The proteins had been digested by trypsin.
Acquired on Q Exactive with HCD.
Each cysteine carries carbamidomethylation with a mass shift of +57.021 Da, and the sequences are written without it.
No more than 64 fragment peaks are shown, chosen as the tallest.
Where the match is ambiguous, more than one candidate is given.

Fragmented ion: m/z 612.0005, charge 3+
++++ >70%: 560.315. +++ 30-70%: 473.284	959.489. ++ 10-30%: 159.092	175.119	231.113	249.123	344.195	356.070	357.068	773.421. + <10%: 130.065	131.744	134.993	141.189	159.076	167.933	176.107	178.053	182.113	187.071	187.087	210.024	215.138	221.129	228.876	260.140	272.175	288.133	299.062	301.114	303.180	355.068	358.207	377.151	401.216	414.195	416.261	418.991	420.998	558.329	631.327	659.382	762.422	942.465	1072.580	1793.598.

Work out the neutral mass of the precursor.
With 1.00728 as the proton mass, (m/z − 1.00728) × 3 = 1832.980 Da.

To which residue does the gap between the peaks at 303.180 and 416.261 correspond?
The two peaks differ by 113.081; this matches leucine or isoleucine (L/I), residue mass 113.084.

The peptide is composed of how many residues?
Peptide length = 16 residues.

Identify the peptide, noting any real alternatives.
{"FTLITWIGENVSGLQR": "99%"}

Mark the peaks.
159.076: internal-GE-28
159.092: immonium W
175.119: y1
187.071: internal-GE
215.138: internal-TL
221.129: a2
231.113: b2-18
249.123: b2
260.140: internal-TW-28
288.133: internal-TW
301.114: internal-GEN
303.180: y2
344.195: b3-18
401.216: internal-ITW
414.195: internal-IGEN
416.261: y3
473.284: y4
558.329: b5-18
560.315: y5
659.382: y6
762.422: b6
773.421: y7
942.465: y9-17
959.489: y9
1072.580: y10